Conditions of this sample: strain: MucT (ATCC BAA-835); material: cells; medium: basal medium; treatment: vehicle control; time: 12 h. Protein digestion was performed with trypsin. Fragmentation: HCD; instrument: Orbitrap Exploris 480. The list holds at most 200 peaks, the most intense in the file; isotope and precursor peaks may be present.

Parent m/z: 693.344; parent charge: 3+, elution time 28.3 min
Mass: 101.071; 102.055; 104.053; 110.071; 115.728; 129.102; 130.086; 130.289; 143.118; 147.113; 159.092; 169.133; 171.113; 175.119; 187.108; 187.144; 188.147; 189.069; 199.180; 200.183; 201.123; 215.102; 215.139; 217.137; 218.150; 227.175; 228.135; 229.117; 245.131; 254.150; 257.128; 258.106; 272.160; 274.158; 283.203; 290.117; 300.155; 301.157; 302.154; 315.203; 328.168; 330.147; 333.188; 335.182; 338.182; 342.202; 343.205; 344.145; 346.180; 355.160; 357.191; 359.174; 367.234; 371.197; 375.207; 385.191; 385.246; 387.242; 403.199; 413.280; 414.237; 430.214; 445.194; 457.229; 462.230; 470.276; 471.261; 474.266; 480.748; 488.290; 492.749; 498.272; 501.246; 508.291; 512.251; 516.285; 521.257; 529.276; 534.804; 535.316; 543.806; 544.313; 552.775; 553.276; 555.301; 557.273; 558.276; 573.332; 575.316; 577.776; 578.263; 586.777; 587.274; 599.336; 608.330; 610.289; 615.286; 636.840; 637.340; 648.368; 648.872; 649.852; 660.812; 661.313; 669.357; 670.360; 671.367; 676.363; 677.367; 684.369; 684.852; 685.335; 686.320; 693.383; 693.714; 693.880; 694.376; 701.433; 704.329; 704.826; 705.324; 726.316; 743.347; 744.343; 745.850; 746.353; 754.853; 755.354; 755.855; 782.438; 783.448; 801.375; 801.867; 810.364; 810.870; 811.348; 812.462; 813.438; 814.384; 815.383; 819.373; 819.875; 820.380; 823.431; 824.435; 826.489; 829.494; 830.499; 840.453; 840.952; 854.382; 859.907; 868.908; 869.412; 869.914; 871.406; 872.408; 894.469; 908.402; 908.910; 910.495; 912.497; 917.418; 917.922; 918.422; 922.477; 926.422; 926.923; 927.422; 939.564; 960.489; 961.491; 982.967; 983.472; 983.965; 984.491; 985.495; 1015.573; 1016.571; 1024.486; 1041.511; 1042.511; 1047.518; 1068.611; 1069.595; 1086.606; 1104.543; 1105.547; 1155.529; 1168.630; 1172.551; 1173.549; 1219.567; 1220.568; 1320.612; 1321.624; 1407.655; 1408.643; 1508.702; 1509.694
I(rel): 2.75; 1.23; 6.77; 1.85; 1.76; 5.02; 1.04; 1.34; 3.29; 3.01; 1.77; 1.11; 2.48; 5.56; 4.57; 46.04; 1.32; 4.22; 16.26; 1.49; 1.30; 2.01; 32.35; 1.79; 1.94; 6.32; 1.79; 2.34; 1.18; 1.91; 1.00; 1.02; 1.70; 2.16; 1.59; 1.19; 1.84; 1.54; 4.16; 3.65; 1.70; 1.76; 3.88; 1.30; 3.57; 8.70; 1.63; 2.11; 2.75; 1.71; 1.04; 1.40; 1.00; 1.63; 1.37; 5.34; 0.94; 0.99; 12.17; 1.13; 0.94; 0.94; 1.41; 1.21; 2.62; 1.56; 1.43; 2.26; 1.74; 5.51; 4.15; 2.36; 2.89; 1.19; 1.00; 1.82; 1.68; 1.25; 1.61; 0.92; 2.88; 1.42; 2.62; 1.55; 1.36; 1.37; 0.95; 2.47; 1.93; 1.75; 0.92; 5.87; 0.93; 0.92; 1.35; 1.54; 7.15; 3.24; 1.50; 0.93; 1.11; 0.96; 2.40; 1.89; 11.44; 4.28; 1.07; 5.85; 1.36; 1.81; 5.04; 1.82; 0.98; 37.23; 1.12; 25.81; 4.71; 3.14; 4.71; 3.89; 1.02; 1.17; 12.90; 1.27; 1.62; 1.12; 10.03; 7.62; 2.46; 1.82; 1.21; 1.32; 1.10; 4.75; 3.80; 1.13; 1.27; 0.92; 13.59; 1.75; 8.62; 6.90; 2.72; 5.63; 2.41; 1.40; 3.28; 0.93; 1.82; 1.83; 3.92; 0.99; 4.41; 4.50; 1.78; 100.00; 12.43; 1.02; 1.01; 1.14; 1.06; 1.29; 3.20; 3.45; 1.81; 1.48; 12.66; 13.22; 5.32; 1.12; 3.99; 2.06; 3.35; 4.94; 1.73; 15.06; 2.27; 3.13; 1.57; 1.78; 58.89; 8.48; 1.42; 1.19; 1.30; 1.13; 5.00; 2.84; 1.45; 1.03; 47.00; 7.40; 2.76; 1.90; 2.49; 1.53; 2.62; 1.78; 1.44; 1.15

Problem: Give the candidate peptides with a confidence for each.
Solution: ILDVETSTDGSHFTLEGTR (99%)

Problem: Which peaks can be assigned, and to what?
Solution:
immonium E: 102.055
immonium H: 110.071
y1: 175.119
a2: 199.180
a2 isotope: 200.183
b2: 227.175
int(LEG): 300.155
y3: 333.188
b3: 342.202
b3 isotope: 343.205
int(DVE): 344.145
int(DVET): 445.194
int(LDVE): 457.229
y4: 462.230
y8²⁺: 480.748
y10²⁺: 552.775
y10²⁺ isotope: 553.276
y5: 575.316
y11²⁺: 610.289
y12²⁺: 660.812
y12²⁺ isotope: 661.313
y6: 676.363
y6 isotope: 677.367
y13²⁺: 704.329
y13²⁺ isotope: 704.826
y13²⁺ 2nd isotope: 705.324
b14-H2O²⁺: 743.347
y14-H2O²⁺: 745.850
y14-H2O²⁺ isotope: 746.353
y14²⁺: 754.853
y14²⁺ isotope: 755.354
y14²⁺ 2nd isotope: 755.855
y15-H2O²⁺: 810.364
y15-H2O²⁺ isotope: 810.870
y15²⁺: 819.373
y15²⁺ isotope: 819.875
y15²⁺ 2nd isotope: 820.380
y7: 823.431
y7 isotope: 824.435
y16-H2O²⁺: 859.907
y16²⁺: 868.908
y16²⁺ isotope: 869.412
y16²⁺ 2nd isotope: 869.914
y17-H2O²⁺: 917.418
y17-H2O²⁺ isotope: 917.922
y17-H2O²⁺ 2nd isotope: 918.422
y17²⁺: 926.422
y17²⁺ isotope: 926.923
y17²⁺ 2nd isotope: 927.422
y8: 960.489
y8 isotope: 961.491
y18²⁺: 982.967
y18²⁺ isotope: 983.472
y18²⁺ 2nd isotope: 983.965
y9: 1047.518
y10: 1104.543
y10 isotope: 1105.547
y11: 1219.567
y11 isotope: 1220.568
y12: 1320.612
y12 isotope: 1321.624
y13: 1407.655
y14: 1508.702
y14 isotope: 1509.694
Further peaks fit a co-eluting peptide: TLMGIGAQNYYR, 2+, precursor 693.85. Ions: b2 215.139, y2 338.182, b3 346.180, b4 403.199, y3 501.246, b5 516.285, y4 615.286, y6 814.384, y7 871.406, y8 984.491, y9 1041.511, y10 1172.551